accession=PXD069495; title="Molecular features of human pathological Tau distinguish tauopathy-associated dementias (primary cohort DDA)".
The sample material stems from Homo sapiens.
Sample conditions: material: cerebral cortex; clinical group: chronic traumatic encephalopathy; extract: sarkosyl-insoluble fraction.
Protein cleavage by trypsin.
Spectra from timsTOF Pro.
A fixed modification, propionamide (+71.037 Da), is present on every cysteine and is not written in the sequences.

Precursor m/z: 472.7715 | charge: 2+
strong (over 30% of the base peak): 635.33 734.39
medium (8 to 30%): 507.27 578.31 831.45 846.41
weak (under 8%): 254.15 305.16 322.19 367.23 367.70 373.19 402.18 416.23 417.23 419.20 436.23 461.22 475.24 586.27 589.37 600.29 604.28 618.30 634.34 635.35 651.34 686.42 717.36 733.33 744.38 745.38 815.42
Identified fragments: 322.19: y2 +FR, 436.23: y3 +N, 507.27: y4 +A, 578.31: y5 +A, 635.33: y6 +G, 734.39: y7 +V, 367.70: y7^2, 831.45: y8 +P, 416.23: y8^2, 367.23: b4, 305.16: y2-NH3, 419.20: y3-NH3, 618.30: y6-NH3, 717.36: y7-NH3, 254.15: int. PVG
Call: LPVGAANFR
Confidence: 99%
Calculated mass: 943.5240 Da
Precursor error: +4.8 ppm
Explained intensity: 84%
Backbone bonds with an ion: 7 of 8
Protein match: Alpha-enolase (ENO1, P06733)
Protein positions: 171-179
Specificity: one end was not made by the enzyme
Residues the ladder does not order: F8-R9